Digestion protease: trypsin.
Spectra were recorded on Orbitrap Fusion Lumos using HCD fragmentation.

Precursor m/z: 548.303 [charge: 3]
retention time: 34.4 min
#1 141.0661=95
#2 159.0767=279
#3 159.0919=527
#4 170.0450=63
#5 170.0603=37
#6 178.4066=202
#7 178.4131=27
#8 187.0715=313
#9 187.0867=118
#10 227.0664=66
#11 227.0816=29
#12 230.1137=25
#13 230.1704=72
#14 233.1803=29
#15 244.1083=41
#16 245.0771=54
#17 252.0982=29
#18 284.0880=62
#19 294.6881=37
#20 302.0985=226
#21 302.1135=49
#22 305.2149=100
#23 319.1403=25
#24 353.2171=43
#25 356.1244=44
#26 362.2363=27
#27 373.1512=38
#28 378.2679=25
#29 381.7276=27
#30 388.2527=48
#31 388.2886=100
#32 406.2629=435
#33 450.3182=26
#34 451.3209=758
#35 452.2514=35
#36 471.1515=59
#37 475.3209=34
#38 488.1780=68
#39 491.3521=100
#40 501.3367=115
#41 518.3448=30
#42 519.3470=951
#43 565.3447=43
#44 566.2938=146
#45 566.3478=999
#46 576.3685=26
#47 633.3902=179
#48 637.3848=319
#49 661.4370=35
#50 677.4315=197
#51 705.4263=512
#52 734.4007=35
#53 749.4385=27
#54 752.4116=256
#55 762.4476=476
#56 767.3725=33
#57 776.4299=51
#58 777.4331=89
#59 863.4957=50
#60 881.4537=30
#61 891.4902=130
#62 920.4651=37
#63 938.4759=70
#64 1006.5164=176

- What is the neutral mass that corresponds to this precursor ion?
  1641.887 Da, obtained as 3 × (m/z − 1.00728).

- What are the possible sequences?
  (tmtpro)-TLWGEDADK(tmtpro) [secure, 99%]

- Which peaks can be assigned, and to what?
  m/z 159.08: GE-CO internal
m/z 159.09: immonium W
m/z 187.07: GE internal
m/z 227.07: ED-H2O internal
m/z 244.11: WG internal
m/z 245.08: ED internal
m/z 284.09: GED-H2O internal
m/z 302.10: GED internal
m/z 305.21: whole tag
m/z 373.15: WGE internal
m/z 378.27: a1
m/z 406.26: b1
m/z 451.32: y1
m/z 488.18: WGED internal
m/z 491.35: a2
m/z 501.34: b2-H2O
m/z 519.35: b2
m/z 566.35: y2
m/z 637.38: y3
m/z 677.43: a3
m/z 705.43: b3
m/z 734.40: y4-H2O
m/z 752.41: y4
m/z 762.45: b4
m/z 863.50: a5
m/z 881.45: y5
m/z 891.49: b5
m/z 920.47: y6-H2O
m/z 938.48: y6
m/z 1006.52: b6

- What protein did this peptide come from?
  Replication protein A 70 kDa DNA-binding subunit (RPA1, P27694), residues 359 to 367.

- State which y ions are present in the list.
  y1, y2, y3, y4, y5 and y6.

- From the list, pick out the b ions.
  b1, b2, b3, b4, b5 and b6.

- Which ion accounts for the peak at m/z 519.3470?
  The ion b2 accounts for m/z 519.3470: the first 2 residues (TL), charge 1+.